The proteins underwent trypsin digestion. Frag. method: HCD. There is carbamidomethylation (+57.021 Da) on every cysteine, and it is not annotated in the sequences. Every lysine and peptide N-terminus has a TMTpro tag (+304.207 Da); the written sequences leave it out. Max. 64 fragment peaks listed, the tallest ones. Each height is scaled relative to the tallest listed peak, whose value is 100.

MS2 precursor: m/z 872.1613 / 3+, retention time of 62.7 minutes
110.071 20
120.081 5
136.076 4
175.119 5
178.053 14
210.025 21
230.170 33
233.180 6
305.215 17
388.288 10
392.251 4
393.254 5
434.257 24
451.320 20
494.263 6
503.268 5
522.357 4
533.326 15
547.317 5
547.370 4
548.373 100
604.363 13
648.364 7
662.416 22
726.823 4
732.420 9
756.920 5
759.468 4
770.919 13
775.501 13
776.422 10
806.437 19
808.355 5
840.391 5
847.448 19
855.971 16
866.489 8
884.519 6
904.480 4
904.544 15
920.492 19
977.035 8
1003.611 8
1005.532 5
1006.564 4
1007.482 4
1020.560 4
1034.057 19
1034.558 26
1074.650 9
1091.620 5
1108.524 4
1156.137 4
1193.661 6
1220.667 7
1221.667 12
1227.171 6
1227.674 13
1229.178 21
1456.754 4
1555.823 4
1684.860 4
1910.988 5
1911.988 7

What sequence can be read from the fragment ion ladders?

A neutral mass of 2613.462 Da follows from the precursor at m/z 872.1613 with charge 3+.

Start at 19.018 (water plus a proton) and follow the y series from the C-terminus:
y1 451.320: +432.302 = K(+304.21)
y2 548.373: +97.053 = P
y3 662.416: +114.043 = N
y4 775.501: +113.085 = L/I
y5 904.544: +129.043 = E
y6 1003.611: +99.067 = V
y7 1074.650: +71.039 = A
Subtracting the last y ion from MH+: 1539.82 = an unresolved gap

Start at 1.007 (a proton) and follow the b series from the N-terminus:
b1 434.257: +433.250 = E with the terminal +304.21
b2 533.326: +99.069 = V
b3 604.363: +71.037 = A
b4 732.420: +128.057 = Q
b5 847.448: +115.028 = D
b6 1007.482: +160.034 = C(+57.02)
b7 1108.524: +101.042 = T

From b 1108.524, y 1074.650 and the neutral mass: 432.30 = K(+304.21)

Assigned peptide EVAQDCTKAVELNPK, theoretical mass 2613.462 Da. The masses do not tell L from I, so that choice is not read from the ladders.

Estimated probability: 99%
Assigned peaks:
y2+	548.373
b13++ M+1	1034.558
b1+	434.257
y3+	662.416
y1+	451.320
b5+	847.448
b9++	806.437
b11++	920.492
b13++	1034.057
cleaved tag	305.215
b10++	855.971
y5+	904.544
b2+	533.326
y4+	775.501
b8++	770.919
b3+	604.363
y7+	1074.650
b4+	732.420
y6+	1003.611
b12++	977.035
precursor-NH3+++	866.489
y10++	884.519
b7+	1108.524
b6+	1007.482